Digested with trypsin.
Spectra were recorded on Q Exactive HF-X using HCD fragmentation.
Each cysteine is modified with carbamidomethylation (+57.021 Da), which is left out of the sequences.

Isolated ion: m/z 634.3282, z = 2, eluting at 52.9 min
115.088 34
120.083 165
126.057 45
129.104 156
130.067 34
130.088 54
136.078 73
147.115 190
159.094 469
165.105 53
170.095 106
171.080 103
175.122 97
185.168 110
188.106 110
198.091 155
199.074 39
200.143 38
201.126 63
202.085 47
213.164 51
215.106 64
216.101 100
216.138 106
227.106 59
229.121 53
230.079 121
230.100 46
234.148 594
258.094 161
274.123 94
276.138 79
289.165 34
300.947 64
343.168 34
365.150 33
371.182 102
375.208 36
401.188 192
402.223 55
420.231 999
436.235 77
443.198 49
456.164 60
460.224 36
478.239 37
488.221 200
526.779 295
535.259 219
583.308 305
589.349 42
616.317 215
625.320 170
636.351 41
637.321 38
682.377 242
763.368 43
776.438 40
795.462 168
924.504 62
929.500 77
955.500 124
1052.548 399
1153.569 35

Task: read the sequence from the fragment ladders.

Taking the precursor at m/z 634.3282 with its charge of 2+, we get a neutral mass of 1266.642 Da.

Series: y; read from: C-terminus; start: water plus a proton (19.018):
y1 175.122: +156.104 = R
y2 289.165: +114.043 = N
y3 436.235: +147.070 = F
y4 583.308: +147.073 = F
y5 682.377: +99.069 = V
y6 795.462: +113.085 = L/I
y7 955.500: +160.038 = C(+57.02)
y8 1052.548: +97.048 = P
Intact peptide (MH+) less the final y ion: 215.10 = a mass that would fit N + T, or Q + S

The steps fix [gap 215.10]PCLVFFNR, where a mass stands for residues that they leave open. L is written for L/I.

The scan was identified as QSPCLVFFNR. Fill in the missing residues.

QS accounts for the 215.10 gap (calc. 215.091).
Total: 1266.618 Da calculated, 1266.642 Da from the precursor.

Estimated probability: 99%
Ions assigned: 120.08 = immonium F, 175.12 = y1, 188.11 = a2, 198.09 = b2-H2O, 199.07 = b2-NH3, 216.10 = b2, 289.17 = y2, 371.18 = int PCL, 436.24 = y3, 456.16 = b4-NH3, 526.78 = y8 2+, 583.31 = y4, 625.32 = precursor-H2O 2+, 682.38 = y5, 795.46 = y6, 955.50 = y7, 1052.55 = y8